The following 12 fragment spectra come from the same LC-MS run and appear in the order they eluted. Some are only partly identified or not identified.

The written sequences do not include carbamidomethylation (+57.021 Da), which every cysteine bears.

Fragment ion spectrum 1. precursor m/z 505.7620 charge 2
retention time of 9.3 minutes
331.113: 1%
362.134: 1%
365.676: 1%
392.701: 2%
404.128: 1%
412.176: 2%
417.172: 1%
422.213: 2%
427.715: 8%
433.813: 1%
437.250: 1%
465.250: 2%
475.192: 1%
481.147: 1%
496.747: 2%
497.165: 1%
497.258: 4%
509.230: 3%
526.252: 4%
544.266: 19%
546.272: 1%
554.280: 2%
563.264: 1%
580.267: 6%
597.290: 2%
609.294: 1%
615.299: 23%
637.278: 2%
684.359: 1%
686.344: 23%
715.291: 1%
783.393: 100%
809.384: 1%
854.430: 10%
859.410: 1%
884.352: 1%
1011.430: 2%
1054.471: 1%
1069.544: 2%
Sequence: GVAPAAPQDGK 0.99
Mods: none; Calculated monoisotopic mass: 1009.5193 Da; Precursor error: -9.7 ppm; Protein match: Peptidyl-prolyl cis-trans isomerase (PDIGIT_LOCUS10497, A0A9W4XQX0); Position in protein: 57-67
Peak identities: 783.393 y8, 686.344 y7, 615.299 y6, 544.266 y5, 854.430 y9, 427.715 y9 2+, 580.267 internal PAAPQD, 526.252 y5-H2O, 497.258 parent-NH3 2+, 496.747 parent-H2O 2+, 412.176 internal APQD, 597.290 y6-H2O

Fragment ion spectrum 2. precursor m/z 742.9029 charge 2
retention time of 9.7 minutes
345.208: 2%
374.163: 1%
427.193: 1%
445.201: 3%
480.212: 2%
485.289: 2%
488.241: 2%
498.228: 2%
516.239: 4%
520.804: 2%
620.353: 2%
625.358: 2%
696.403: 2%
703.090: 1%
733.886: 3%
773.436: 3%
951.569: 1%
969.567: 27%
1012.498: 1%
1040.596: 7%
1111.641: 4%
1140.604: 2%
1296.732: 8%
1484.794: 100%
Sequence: STGGAAAPVGGVSKPTK 0.90
Mods: none; Calculated monoisotopic mass: 1483.7995 Da; Precursor error: -5.5 ppm; Protein match: RRM domain-containing protein (PDIGIT_LOCUS7315, A0A9W4UH81); Position in protein: 39-55
Peak identities: 1484.794 parent, 969.567 y10, 1296.732 y15, 1040.596 y11, 1111.641 y12, 516.239 b7, 733.886 parent-H2O 2+, 773.436 y8, 445.201 b6, 498.228 b7-H2O, 520.804 y11 2+, 620.353 y14 2+, 488.241 a7, 345.208 y3, 1140.604 b14, 485.289 y10 2+, 374.163 b5, 427.193 b6-H2O, 1012.498 b13, 951.569 y10-H2O

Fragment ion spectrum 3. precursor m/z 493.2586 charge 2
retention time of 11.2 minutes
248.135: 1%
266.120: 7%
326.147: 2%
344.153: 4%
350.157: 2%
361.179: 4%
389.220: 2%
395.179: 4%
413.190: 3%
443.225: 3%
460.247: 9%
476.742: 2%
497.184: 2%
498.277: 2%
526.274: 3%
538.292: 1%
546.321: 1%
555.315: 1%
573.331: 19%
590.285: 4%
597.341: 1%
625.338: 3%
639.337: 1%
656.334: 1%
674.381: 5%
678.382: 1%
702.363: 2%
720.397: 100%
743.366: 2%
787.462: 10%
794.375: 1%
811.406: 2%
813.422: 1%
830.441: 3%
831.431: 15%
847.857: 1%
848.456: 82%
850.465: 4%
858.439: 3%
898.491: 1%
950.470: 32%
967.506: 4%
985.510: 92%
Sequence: HQFIVGER 0.99
Mods: none; Calculated monoisotopic mass: 984.5141 Da; Precursor error: -11.6 ppm; Protein match: K Homology domain-containing protein (PDIGIT_LOCUS5230, A0A9W4XKT4); Position in protein: 418-425
Peak identities: 720.397 y6, 985.510 parent, 848.456 y7, 573.331 y5, 831.431 y7-NH3, 460.247 y4, 266.120 b2, 361.179 y3, 344.153 y3-NH3, 395.179 b3-H2O, 443.225 y4-NH3, 413.190 b3, 526.274 b4, 830.441 y7-H2O, 625.338 b5, 811.406 b7, 498.277 a4, 597.341 a5, 555.315 y5-H2O, 794.375 b7-NH3

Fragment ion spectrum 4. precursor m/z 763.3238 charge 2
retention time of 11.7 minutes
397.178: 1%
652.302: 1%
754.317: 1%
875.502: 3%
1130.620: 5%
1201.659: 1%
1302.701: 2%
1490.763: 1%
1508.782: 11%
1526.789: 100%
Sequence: ELSGHSGYLSCCR 0.60; another sequence or form 0.40
Peak identities: 754.317 parent-H2O 2+

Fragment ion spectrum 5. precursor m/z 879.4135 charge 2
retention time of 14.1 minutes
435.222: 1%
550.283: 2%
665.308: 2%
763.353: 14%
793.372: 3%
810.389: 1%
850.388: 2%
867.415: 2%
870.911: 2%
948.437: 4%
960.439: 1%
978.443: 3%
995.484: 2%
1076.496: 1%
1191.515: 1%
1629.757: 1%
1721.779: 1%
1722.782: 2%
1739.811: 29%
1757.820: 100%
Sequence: QPLLDDQGQPSGSGSGSK 0.90
Mods: none; Calculated monoisotopic mass: 1756.8228 Da; Precursor error: -5.9 ppm; Protein match: VWFA domain-containing protein (PDIGIT_LOCUS4615, A0A9W4UAW7); Position in protein: 273-290
Peak identities: 1757.820 parent, 763.353 y9, 948.437 y11, 978.443 b9-NH3, 793.372 b7-NH3, 995.484 b9, 850.388 b8-NH3, 665.308 b6-NH3, 867.415 b8, 870.911 parent-NH3 2+, 550.283 b5-NH3, 1629.757 y17, 1076.496 y12, 435.222 y5, 1191.515 y13, 810.389 b7

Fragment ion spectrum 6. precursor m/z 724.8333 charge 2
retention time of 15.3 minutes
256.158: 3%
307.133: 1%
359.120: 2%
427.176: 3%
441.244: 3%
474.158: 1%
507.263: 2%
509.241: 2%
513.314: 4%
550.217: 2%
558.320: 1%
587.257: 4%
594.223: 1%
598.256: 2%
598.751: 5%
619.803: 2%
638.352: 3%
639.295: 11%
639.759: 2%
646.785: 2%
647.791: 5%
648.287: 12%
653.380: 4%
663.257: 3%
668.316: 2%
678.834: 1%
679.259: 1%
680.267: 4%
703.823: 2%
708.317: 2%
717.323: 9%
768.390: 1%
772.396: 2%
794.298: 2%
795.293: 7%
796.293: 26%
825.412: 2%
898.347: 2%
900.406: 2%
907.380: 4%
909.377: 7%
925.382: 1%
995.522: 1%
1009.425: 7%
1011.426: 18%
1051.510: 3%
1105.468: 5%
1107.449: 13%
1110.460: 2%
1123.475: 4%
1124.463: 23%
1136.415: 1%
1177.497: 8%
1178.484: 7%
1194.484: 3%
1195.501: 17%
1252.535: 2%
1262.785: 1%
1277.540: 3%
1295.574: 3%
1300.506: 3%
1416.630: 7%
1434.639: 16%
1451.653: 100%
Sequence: GVVANTLDENECK 0.90
Mods: only the fixed ones; Calculated monoisotopic mass: 1447.6613 Da; Precursor error: -6.4 ppm; Protein match: Succinate dehydrogenase [ubiquinone] flavoprotein subunit, mitochondrial (PDIGIT_LOCUS4577, A0A9W4XH75); Position in protein: 695-707
Peak identities: 907.380 y7, 441.244 b5, 638.352 b7-NH3, 794.298 y6, 646.785 y11 2+, 679.259 y5

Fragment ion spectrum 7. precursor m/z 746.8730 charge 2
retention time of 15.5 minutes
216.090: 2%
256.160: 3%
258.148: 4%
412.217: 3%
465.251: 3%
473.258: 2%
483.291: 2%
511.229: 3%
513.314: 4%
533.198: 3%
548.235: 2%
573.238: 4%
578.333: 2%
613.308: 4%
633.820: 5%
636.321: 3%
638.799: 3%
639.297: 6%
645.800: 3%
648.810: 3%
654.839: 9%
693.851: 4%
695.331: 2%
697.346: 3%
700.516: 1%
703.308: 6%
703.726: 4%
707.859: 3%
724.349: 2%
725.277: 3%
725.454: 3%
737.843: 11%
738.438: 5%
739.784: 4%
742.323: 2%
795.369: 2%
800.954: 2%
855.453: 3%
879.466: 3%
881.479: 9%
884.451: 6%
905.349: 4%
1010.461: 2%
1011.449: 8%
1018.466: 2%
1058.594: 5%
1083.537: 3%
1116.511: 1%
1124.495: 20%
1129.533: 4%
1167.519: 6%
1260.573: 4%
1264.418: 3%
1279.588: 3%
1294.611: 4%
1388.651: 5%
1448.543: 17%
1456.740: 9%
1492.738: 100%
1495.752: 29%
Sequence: VVGINTDASTETSAK 0.90
Mods: none; Calculated monoisotopic mass: 1491.7417 Da; Precursor error: -6.8 ppm; Protein match: DNA-directed RNA polymerase III RPC4 (PDIGIT_LOCUS14428, A0A9W4UTK6); Position in protein: 303-317
Peak identities: 1492.738 parent, 1124.495 y11, 639.297 y13-NH3 2+, 1294.611 y13, 636.321 y6, 638.799 y13-H2O 2+, 697.346 y14 2+, 483.291 b5, 1010.461 y10

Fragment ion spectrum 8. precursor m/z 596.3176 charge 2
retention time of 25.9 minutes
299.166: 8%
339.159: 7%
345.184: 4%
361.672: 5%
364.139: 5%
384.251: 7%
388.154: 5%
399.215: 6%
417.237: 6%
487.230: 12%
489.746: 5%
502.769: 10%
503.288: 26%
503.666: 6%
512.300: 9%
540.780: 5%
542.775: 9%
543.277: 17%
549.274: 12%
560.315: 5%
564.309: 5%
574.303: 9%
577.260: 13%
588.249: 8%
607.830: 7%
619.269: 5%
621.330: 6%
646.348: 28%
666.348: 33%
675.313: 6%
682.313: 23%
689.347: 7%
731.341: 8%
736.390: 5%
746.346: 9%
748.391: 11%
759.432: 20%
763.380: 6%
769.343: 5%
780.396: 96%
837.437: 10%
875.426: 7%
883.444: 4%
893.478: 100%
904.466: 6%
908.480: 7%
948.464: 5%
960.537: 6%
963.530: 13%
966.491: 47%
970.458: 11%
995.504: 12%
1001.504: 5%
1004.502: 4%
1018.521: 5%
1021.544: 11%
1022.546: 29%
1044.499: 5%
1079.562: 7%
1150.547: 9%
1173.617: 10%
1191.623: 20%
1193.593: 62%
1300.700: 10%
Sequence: GLQINYNITR 0.99
Mods: none; Calculated monoisotopic mass: 1190.6408 Da; Precursor error: -16.9 ppm; Protein match: Myosin-2 (PDIGIT_LOCUS6387, A0A9W4XIM7); Position in protein: 1401-1410
Peak identities: 893.478 y7, 780.396 y6, 666.348 y5, 503.288 y4, 1021.544 y8, 502.769 y8-NH3 2+, 299.166 b3, 689.347 b6, 763.380 y6-NH3, 1004.502 y8-NH3

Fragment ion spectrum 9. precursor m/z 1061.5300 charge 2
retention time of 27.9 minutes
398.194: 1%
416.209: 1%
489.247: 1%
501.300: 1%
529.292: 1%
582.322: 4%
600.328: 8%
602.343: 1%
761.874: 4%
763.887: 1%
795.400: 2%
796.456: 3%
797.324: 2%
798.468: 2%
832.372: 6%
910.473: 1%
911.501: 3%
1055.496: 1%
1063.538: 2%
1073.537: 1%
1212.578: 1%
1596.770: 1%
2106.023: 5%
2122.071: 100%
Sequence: SNTIIAPVNPSPVPGSEASER 0.90
Mods: none; Calculated monoisotopic mass: 2121.0702 Da; Precursor error: -11.7 ppm; Protein match: Nucleoprotein TPR/MLP1 domain-containing protein (PDIGIT_LOCUS3805, A0A9W4U7B5); Position in protein: 1761-1781
Peak identities: 2122.071 parent, 600.328 b6, 832.372 y8, 761.874 y15 2+, 582.322 b6-H2O, 796.456 b8, 501.300 a5, 529.292 b5, 1212.578 y12, 398.194 b4-H2O, 910.473 y18 2+, 416.209 b4

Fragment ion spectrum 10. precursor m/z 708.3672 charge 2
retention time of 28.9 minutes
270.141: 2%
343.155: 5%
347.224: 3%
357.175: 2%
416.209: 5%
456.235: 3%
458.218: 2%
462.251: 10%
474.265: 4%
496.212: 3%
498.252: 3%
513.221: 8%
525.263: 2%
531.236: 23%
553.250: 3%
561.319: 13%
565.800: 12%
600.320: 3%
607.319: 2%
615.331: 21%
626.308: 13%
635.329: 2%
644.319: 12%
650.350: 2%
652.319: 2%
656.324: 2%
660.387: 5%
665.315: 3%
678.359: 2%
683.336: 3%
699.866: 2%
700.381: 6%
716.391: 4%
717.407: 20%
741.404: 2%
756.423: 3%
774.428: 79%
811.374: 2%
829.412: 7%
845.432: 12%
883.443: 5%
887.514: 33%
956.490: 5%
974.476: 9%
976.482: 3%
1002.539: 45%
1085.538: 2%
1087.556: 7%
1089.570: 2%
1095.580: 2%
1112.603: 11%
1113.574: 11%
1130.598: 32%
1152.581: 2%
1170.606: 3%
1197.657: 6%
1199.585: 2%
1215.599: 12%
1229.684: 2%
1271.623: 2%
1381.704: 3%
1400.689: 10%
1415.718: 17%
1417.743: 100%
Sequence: ISQLEEELVEAR 0.90
Mods: none; Calculated monoisotopic mass: 1414.7304 Da; Precursor error: -7.4 ppm; Protein match: HOOK N-terminal domain-containing protein (PDIGIT_LOCUS6951, A0A9W4UEJ9); Position in protein: 240-251
Peak identities: 845.432 y7, 974.476 y8, 1087.556 y9, 716.391 y6, 474.265 y4, 1152.581 b10-H2O, 811.374 b7-H2O

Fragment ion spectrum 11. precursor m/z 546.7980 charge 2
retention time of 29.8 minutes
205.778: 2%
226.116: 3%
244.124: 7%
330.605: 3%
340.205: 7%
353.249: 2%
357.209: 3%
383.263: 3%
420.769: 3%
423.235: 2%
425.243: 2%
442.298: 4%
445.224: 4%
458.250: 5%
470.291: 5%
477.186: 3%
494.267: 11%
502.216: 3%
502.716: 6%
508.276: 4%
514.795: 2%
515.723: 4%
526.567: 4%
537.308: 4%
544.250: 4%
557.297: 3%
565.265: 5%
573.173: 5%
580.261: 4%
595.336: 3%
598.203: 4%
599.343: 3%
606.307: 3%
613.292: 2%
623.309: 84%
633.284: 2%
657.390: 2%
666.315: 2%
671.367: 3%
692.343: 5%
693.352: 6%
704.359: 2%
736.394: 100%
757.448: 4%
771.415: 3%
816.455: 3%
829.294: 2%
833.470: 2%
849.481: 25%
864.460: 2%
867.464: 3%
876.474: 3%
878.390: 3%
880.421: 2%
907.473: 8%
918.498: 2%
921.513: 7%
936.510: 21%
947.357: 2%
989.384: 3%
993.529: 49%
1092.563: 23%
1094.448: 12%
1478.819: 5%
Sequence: VGSILEATFR 0.99
Mods: none; Calculated monoisotopic mass: 1091.5975 Da; Precursor error: -14.7 ppm; Protein match: tRNA ligase (PDIGIT_LOCUS1075, A0A9W4XDN9); Position in protein: 704-713
Peak identities: 736.394 y6, 623.309 y5, 993.529 y9, 849.481 y7, 936.510 y8, 494.267 y4, 244.124 b3, 470.291 b5, 442.298 a5, 226.116 b3-H2O, 357.209 b4, 599.343 b6, 771.415 b8, 918.498 b9, 425.243 y7 2+, 423.235 y3

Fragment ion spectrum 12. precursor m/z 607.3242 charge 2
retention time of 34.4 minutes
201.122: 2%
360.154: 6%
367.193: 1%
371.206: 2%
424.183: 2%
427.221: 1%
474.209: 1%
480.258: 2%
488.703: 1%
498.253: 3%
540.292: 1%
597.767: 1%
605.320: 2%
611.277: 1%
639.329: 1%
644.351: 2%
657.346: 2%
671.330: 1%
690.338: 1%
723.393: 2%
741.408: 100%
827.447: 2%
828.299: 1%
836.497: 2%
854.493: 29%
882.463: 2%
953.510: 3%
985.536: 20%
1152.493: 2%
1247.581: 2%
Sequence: DIMLPTLDAPK 0.99
Mods: none; Calculated monoisotopic mass: 1212.6424 Da; Precursor error: -7.1 ppm; Protein match: Carnitine O-acetyltransferase, mitochondrial (PDIGIT_LOCUS4247, A0A9W4U855); Position in protein: 626-636
Peak identities: 741.408 y7, 854.493 y8, 985.536 y9, 360.154 b3, 498.253 internal PTLDA, 644.351 y6, 723.393 y7-H2O, 371.206 y7 2+, 836.497 y8-H2O, 201.122 a2, 671.330 b6

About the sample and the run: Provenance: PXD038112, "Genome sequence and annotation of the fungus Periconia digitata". Source organism: Periconia digitata. The sample: strain: Y3 (CNCM I-4278); material: mycelium. The proteins had been digested by trypsin. Instrument | timsTOF Pro.